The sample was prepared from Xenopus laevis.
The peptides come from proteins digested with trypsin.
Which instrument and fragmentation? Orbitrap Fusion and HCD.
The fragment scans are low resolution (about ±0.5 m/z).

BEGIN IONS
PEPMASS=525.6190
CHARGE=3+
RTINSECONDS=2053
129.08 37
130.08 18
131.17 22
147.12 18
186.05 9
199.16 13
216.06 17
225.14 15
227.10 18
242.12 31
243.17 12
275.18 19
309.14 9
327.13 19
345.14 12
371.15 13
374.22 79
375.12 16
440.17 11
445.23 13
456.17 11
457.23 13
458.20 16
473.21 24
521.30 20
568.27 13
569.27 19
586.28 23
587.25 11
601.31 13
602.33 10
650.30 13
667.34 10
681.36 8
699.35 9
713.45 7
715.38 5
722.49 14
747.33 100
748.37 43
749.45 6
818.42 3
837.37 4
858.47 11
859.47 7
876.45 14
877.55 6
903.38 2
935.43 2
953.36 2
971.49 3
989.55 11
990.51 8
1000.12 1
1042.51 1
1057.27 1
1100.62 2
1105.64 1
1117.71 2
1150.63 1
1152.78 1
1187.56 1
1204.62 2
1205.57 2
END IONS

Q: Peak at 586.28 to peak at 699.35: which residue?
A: Spacing 113.07 -> leucine or isoleucine (L/I), residue mass 113.08.

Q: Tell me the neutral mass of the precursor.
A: Neutral mass = 3 × (m/z − 1.00728) = 1573.835 Da.

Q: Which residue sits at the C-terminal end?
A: Lysine, i.e. K.

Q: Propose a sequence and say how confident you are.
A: {"LQESQLEPEFVKK": "99%"}

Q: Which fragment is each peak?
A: 147.12 [y1], 275.18 [y2], 374.22 [y3], 521.30 [y4], 650.30 [y5], 747.33 [y6], 876.45 [y7], 989.55 [y8], 1204.62 [y10], 667.34 [y11++], 445.23 [y11+++], 242.12 [b2], 371.15 [b3], 186.05 [b3++], 458.20 [b4], 586.28 [b5], 699.35 [b6], 601.31 [b10++], 129.08 [y1-H2O], 858.47 [y7-H2O], 971.49 [y8-H2O], 722.49 [y12-H2O++], 225.14 [b2-NH3], 440.17 [b4-H2O], 568.27 [b5-H2O], 569.27 [b5-NH3], 681.36 [b6-H2O], 375.12 [y3 iso1], 587.25 [b5 iso1], 748.37 [y6 iso1], 877.55 [y7 iso1], 990.51 [y8 iso1], 1205.57 [y10 iso1]

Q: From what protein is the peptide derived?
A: Guanylate-binding protein 1-like (LOC108695919, A0A8J1L7R1), residues 390 to 402 (shared; other genes: 1).

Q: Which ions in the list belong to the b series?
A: b2, b3, b4, b5, b6 and b10.